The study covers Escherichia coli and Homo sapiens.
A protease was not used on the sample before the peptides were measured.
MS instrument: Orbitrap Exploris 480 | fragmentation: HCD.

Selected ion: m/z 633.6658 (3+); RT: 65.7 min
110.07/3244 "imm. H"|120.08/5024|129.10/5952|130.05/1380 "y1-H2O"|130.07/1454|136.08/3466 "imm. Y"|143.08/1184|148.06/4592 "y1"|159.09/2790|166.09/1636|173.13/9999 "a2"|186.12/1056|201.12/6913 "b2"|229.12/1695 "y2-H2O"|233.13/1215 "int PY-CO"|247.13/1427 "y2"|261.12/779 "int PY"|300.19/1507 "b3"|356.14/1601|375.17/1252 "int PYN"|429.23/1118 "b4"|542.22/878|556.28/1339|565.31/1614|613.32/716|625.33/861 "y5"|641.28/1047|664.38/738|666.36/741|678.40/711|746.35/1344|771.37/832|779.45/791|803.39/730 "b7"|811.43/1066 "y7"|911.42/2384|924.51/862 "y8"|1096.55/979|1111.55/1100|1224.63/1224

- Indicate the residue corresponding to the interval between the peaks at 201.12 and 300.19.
  gap=99.07; residue=valine (V); residue mass=99.07

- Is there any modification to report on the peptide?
  No.

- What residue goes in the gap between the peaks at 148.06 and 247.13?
  They sit 99.07 apart, and that matches valine (V) (residue mass 99.07).

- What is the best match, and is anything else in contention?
  TVVEPYNATLSVHQLVE [99%]

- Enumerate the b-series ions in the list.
  b2, b3, b4 and b7.

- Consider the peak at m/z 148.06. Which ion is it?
  m/z 148.06 represents y1, namely the last residue (E), charge 1+.

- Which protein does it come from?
  Tubulin beta-4A chain (TUBB4A, P04350, Homo sapiens), residues 178 to 194; number of other genes with the same peptide: 5.

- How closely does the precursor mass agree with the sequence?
  Theory gives m/z 633.6668; the error is then -1.6 ppm.